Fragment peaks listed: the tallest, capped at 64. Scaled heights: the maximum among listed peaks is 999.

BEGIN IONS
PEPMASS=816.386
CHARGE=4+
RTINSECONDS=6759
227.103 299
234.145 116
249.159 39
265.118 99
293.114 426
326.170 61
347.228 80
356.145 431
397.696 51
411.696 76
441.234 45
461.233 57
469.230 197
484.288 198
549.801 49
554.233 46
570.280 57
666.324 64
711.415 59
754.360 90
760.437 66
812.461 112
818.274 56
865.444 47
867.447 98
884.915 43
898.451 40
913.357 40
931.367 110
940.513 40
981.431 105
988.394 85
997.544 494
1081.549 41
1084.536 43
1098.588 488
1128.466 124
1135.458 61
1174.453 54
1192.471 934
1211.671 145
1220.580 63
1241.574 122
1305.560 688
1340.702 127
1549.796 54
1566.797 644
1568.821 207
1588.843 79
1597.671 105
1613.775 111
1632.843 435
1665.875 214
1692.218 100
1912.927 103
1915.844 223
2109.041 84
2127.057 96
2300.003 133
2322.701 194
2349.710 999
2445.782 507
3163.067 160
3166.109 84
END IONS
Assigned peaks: 227.103 [int PE] | 234.145 [y(2)] | 265.118 [int YE-28] | 293.114 [int YE] | 326.170 [int EVP] | 347.228 [y(3)] | 356.145 [int PEE] | 469.230 [int PEEL] | 484.288 [y(4)] | 549.801 [y(10)^2] | 570.280 [int PEELT] | 711.415 [y(6)] | 812.461 [y(7)] | 818.274 [b(7)] | 913.357 [b(8)-18] | 931.367 [b(8)] | 940.513 [y(8)] | 988.394 [b(9)] | 997.544 [y(9)] | 1081.549 [y(10)-17] | 1098.588 [y(10)] | 1135.458 [b(10)] | 1174.453 [b(11)-18] | 1192.471 [b(11)] | 1211.671 [y(11)] | 1305.560 [b(12)] | 1340.702 [y(12)] | 1549.796 [y(14)-17] | 1566.797 [y(14)] | 1597.671 [b(14)] | 1665.875 [y(15)]
Peptide call: MGEDM[Oxidation]HTIGFGIYEVPEELTGQTNIHLSK
Estimated confidence: 70%
Close rivals: M[Oxidation]GEDMHTIGFGIYEVPEELTGQTNIHLSK [30%]

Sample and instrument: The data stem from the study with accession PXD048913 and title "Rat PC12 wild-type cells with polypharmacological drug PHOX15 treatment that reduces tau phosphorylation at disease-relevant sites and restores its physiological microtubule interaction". The biological source of the sample is Rattus norvegicus. Digestion protease: trypsin. Instrument: Q Exactive.